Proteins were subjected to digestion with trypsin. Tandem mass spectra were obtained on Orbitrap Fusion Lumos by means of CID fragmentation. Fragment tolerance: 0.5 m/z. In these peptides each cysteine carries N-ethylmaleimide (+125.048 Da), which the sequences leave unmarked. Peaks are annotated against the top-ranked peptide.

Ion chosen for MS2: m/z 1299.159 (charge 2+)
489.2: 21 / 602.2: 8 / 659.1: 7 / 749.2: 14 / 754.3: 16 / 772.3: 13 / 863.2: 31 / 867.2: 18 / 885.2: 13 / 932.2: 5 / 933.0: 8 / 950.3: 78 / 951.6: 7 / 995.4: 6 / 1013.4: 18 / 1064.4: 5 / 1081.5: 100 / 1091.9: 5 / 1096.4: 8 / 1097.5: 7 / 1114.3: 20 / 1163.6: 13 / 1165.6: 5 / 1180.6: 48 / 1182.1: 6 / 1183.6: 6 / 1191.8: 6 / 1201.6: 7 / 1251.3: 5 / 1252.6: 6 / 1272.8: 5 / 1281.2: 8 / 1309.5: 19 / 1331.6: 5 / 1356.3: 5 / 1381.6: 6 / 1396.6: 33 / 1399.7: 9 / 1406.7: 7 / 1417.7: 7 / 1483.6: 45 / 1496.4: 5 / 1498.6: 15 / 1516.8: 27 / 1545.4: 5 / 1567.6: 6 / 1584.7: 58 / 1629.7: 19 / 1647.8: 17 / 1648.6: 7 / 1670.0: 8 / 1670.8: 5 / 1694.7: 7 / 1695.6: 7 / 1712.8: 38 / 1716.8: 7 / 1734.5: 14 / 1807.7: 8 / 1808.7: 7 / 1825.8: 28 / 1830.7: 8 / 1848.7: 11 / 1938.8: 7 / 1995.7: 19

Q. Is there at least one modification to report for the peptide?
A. No modification to report.

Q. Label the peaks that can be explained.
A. 489.2 y4 | 602.2 y5 +L | 749.2 y6 +F | 863.2 y7 +N | 950.3 y8 +S | 1081.5 y9 +M | 1180.6 y10 +V | 1309.5 y11 +E | 1396.6 y12 +S | 1483.6 y13 +S | 1584.7 y14 +T | 1712.8 y15 +Q | 1825.8 y16 +L | 1938.8 y17 +L | 659.1 b6 | 772.3 b7 +L | 885.2 b8 +L | 1013.4 b9 +Q | 1114.3 b10 +T | 1201.6 b11 +S | 1417.7 b13 +SE | 1516.8 b14 +V | 1647.8 b15 +M | 1734.5 b16 +S | 1848.7 b17 +N | 1995.7 b18 +F | 1064.4 y9-NH3 | 1567.6 y14-NH3 | 1694.7 y15-H2O | 1807.7 y16-H2O | 1182.1 y21-H2O++ | 754.3 b7-H2O | 867.2 b8-H2O | 995.4 b9-H2O | 1096.4 b10-H2O | 1183.6 b11-H2O | 1399.7 b13-H2O | 1498.6 b14-H2O | 1629.7 b15-H2O | 1716.8 b16-H2O | 1830.7 b17-H2O | 1648.6 b15 isotope

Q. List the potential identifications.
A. SELIDTLLQTSSEVMSNFLNTVR (0.99)

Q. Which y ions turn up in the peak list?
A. y4, y5, y6, y7, y8, y9, y10, y11, y12, y13, y14, y15, y16 and y17.

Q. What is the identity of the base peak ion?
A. m/z 1081.5 is y9: the last 9 residues (MSNFLNTVR), charge 1+.

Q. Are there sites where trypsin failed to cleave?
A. Zero.

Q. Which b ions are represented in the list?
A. b6, b7, b8, b9, b10, b11, b13, b14, b15, b16, b17 and b18.